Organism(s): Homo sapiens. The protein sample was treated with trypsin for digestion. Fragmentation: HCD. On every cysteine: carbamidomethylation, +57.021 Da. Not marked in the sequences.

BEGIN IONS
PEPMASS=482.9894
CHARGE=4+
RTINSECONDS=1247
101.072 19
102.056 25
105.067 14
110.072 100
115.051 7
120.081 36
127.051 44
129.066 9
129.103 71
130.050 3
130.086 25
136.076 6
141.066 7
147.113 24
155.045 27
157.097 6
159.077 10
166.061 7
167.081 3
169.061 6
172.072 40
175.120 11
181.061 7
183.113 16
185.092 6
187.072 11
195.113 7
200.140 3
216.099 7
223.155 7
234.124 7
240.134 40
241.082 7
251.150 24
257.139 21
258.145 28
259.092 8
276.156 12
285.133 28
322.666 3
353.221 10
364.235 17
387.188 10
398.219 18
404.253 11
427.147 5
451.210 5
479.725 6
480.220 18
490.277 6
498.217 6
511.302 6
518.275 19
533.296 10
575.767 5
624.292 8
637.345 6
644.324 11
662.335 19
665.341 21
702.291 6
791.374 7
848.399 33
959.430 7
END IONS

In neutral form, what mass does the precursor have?
1927.928 Da, obtained as 4 × (m/z − 1.00728).

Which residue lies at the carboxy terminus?
K, that is, lysine.

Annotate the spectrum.
- 101.07: imm Q
- 102.06: imm E
- 110.07: imm H
- 120.08: imm F
- 129.10: y1-H2O
- 130.09: y1-NH3
- 147.11: y1
- 155.05: b2-NH3
- 157.10: int(PS-CO)
- 159.08: int(GE-CO)
- 167.08: int(PS-H2O)
- 169.06: int(GE-H2O)
- 172.07: b2
- 185.09: int(PS)
- 187.07: int(GE)
- 216.10: int(SQ)
- 223.16: int(LH-CO)
- 241.08: int(EE-H2O)
- 251.15: int(LH)
- 257.14: int(HF-CO)
- 258.15: y2-H2O
- 259.09: int(EE)
- 276.16: y2
- 285.13: int(HF)
- 322.67: y5-H2O 2+
- 364.24: int(LLH)
- 387.19: y6-H2O 2+
- 398.22: int(LHF)
- 404.25: y3
- 479.73: y8-H2O 2+
- 480.22: y8-NH3 2+
- 511.30: int(LLHF)
- 518.28: b5-NH3
- 533.30: y4
- 575.77: y10 2+
- 624.29: y11 2+
- 644.32: y5-H2O
- 662.34: y5
- 665.34: b6-NH3
- 791.37: y6
- 848.40: y7
- 959.43: y8-NH3

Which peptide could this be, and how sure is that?
GNLLHFPSSQGEEEKEK (99%)